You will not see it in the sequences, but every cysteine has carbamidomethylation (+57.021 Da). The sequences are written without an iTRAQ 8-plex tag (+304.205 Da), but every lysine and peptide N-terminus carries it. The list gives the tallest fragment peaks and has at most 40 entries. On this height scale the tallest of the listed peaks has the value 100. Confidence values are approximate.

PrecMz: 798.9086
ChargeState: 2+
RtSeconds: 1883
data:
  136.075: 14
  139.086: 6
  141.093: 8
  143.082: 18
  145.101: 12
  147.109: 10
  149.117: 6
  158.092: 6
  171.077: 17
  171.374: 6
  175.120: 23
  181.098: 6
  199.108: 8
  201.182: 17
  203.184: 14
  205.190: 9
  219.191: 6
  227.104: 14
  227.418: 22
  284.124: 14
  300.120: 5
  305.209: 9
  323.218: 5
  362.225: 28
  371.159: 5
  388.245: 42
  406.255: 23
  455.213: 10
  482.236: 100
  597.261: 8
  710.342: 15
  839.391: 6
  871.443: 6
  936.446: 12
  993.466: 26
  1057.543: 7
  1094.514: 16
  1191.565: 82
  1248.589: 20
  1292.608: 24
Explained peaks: y(1) at 175.120, y(4) at 482.236, y(5) at 597.261, y(6) at 710.342, y(7) at 839.391, y(8) at 936.446, y(9) at 993.466, y(10) at 1094.514, y(11) at 1191.565, b(1) at 406.255, y(1)-NH3 at 158.092, int(PT-H2O) at 181.098, int(PT) at 199.108, int(PE) at 227.104, int(GPE) at 284.124, int(PELD) at 455.213, imm(Y) at 136.075
Peptide: TPTGPELDSGYR
Est. probability: 99%
Molecular formula: C62[13C]7H109N18[15N]O24 | Observed mass: 1595.803 Da | Residues whose order the peaks leave open: S9-Y11

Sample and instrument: Taxon: Capra hircus. Sample conditions: strain: Anhui white goat; material: ovary; itraq mix: prepubertal and pubertal ovaries. Proteins were subjected to digestion with trypsin. Instrument of acquisition: Q Exactive HF.